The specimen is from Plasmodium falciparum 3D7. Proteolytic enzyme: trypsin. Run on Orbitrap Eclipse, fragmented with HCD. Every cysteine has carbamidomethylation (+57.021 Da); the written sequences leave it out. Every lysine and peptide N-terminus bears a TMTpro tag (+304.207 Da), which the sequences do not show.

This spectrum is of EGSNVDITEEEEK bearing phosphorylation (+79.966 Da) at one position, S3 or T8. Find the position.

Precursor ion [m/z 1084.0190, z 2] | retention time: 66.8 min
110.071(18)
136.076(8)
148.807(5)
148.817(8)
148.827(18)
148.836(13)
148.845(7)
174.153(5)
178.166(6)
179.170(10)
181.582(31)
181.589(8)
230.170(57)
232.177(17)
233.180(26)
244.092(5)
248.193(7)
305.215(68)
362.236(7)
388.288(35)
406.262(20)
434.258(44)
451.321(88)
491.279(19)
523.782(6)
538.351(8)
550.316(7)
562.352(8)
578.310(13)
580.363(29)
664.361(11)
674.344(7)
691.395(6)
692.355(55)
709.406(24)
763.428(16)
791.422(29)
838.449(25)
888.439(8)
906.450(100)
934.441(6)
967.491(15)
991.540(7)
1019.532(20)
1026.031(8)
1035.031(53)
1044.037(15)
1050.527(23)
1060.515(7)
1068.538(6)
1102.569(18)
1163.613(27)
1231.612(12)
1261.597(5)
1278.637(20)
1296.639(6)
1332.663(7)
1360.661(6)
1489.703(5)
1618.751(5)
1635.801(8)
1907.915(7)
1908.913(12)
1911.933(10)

The answer is T8, corresponding to EGSNVDIT[Phospho]EEEEK. What is seen for b4 at 692.355, b5 at 791.422 and b6 at 906.450 fits T8 and does not fit S3.

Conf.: 0.99
Marked peaks: 305.215: intact tag; 406.262: a1; 434.258: b1; 451.321: y1; 491.279: b2; 550.316: a3; 562.352: y2-H2O; 578.310: b3; 580.363: y2; 664.361: a4; 674.344: b4-H2O; 691.395: y3-H2O; 692.355: b4; 709.406: y3; 763.428: a5; 791.422: b5; 838.449: y4; 888.439: b6-H2O; 906.450: b6; 967.491: y5; 991.540: a7; 1019.532: b7; 1035.031: prec-H3PO4(2+); 1050.527: y6-H3PO4; 1102.569: b8-H3PO4; 1163.613: y7-H3PO4; 1231.612: b9-H3PO4; 1261.597: y7; 1278.637: y8-H3PO4; 1360.661: b10-H3PO4; 1489.703: b11-H3PO4; 1618.751: b12-H3PO4; 1635.801: y12-H3PO4